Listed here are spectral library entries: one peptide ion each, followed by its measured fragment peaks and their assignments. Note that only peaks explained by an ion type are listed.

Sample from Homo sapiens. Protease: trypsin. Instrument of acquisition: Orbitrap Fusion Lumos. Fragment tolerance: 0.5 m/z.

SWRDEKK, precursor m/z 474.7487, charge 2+
251.23:100 (y4-H2O^2)
129.17:53 (y1-H2O)
802.53:49 (b6)
147.15:37 (y1)
545.33:28 (b4)
465.96:28 (prec-H2O^2)
674.38:25 (b5)
803.50:23 (b6 13C)
275.23:16 (y2)
246.16:11 (a2)
430.30:10 (b3)
274.14:7 (b2)
404.29:7 (y3)
546.40:7 (b4 13C)
386.30:7 (y3-H2O)
658.46:3 (y5-NH3)
528.31:3 (b4-NH3)
Match probability: 98%

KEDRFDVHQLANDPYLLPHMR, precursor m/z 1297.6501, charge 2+
1026.68:100 (y8)
1568.76:62 (b13)
1569.82:44 (b13 13C)
1169.47:19 (y19^2)
1111.82:13 (y18^2)
1289.04:10 (prec-H2O^2)
791.52:9 (b6)
653.56:5 (y5)
1551.73:4 (b13-NH3)
1141.81:3 (y9)
540.41:3 (y4)
1552.68:3 (b13-NH3 13C)
373.27:2 (b3)
Match probability: 98%

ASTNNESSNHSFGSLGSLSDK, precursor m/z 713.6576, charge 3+
762.20:100 (y15^2)
883.72:87 (y17^2)
940.78:86 (y18^2)
991.32:59 (y19^2)
826.69:50 (y16^2)
606.39:43 (y6)
863.54:35 (y9)
242.17:26 (b3-H2O)
1097.68:25 (y11)
159.12:25 (b2)
1010.66:25 (y10)
661.30:23 (y19^3)
718.66:22 (y14^2)
618.05:15 (y12^2)
1034.83:14 (y20^2)
349.24:14 (y3)
806.57:13 (y8)
607.45:13 (y6 13C)
864.55:12 (y9 13C)
1011.65:12 (y10 13C)
1098.75:11 (y11 13C)
549.37:10 (y5)
262.20:9 (y2)
1234.78:6 (y12)
462.34:6 (y4)
565.41:6 (b11^2)
471.25:6 (b5-NH3)
488.33:6 (b5)
600.26:5 (b6-NH3)
331.21:5 (y3-H2O)
357.24:4 (b4-NH3)
374.20:3 (b4)
350.28:3 (y3 13C)
1523.90:3 (y15 13C)
1235.77:3 (y12 13C)
1435.89:2 (y14)
1522.94:2 (y15)
Match probability: 99%